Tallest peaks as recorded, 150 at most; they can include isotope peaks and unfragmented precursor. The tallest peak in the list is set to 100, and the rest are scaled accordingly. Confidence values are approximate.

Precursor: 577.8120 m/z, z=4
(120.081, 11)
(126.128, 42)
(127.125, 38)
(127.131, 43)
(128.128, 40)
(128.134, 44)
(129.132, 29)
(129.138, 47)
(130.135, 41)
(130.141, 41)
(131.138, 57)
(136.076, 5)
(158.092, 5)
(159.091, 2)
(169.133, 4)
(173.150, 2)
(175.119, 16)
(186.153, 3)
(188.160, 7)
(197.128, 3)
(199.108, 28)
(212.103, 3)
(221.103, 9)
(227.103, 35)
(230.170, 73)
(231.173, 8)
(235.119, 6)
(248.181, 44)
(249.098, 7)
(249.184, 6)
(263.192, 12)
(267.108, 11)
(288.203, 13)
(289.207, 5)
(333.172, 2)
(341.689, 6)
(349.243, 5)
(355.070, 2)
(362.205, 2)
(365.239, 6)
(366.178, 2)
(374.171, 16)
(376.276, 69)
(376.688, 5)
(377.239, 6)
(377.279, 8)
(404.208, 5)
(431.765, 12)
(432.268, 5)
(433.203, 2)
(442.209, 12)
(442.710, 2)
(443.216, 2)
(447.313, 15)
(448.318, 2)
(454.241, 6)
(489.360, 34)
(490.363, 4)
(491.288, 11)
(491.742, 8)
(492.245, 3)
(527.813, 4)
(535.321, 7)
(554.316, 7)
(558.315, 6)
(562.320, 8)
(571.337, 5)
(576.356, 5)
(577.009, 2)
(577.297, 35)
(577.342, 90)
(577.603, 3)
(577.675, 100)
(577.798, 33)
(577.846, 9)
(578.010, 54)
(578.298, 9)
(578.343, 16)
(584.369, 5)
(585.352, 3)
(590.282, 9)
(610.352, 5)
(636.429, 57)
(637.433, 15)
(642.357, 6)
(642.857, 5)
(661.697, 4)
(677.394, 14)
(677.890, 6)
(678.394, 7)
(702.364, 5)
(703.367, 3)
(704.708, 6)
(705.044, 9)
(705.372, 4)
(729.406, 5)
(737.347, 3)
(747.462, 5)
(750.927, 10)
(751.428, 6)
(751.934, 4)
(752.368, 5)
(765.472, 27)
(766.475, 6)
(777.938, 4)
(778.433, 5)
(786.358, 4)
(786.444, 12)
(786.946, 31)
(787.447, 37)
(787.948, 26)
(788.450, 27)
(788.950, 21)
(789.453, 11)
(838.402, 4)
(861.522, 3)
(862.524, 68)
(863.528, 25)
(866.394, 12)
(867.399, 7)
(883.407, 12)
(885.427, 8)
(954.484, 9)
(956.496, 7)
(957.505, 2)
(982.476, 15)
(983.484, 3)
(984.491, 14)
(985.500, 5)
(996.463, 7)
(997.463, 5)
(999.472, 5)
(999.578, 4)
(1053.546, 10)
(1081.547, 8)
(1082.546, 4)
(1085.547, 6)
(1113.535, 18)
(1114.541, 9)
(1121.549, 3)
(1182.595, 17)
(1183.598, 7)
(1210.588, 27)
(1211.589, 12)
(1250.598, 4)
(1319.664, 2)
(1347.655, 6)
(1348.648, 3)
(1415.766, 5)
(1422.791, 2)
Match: VPEARPNSMVVEHPEFLK[TMT6plex]
P(correct): 99%
Lower-ranked matches: none close
PTMs: a TMT 6/10/11-plex tag on K18
Mass error: -2.6 ppm
Matched intensity: 46%
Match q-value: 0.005
Protein match: Gelsolin (GSN, P06396)
Position in protein: 44-61
Identified fragments: 230.17 tag ion, 376.28 y1, 862.52 y5, 131.14 tag reporter, 636.43 y3, 129.14 tag reporter, 128.13 tag reporter, 127.13 tag reporter, 126.13 tag reporter, 130.14 tag reporter, 130.14 tag reporter, 128.13 tag reporter, 127.13 tag reporter, 489.36 y2, 129.13 tag reporter, 765.47 y4, 863.53 y5 iso1, 374.17 int(PEF), 637.43 y3 iso1, 982.48 b9, 431.77 y5 2+, 120.08 Imm-F, 491.29 y6-H2O 2+, 1053.55 a10, 705.04 y16 3+ iso1, 954.48 a9, 377.28 y1 iso1, 231.17 tag ion iso1, 491.74 b9 2+, 1081.55 b10, 766.48 y4 iso1, 454.24 int(PEAR), 704.71 y16 3+, 747.46 y4-H2O, 432.27 y5 2+ iso1, 729.41 y10 2+, 169.13 a2, 490.36 y2 iso1, 999.58 y6, 705.37 y16 3+ iso2, 1082.55 b10 iso1, 661.70 y15 3+, 492.25 b9 2+ iso1, 983.48 b9 iso1, 197.13 b2, 366.18 int(VEH)

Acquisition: The specimen is from Homo sapiens. Recorded for this sample: material: lung tissue; clinical group: never-smoker lung adenocarcinoma without EGFR or ALK alteration; extract: tryptic peptides, high-pH reversed-phase fraction, global proteome; fraction: 1. The digest was prepared with trypsin. MS instrument: Q Exactive | fragmentation: HCD.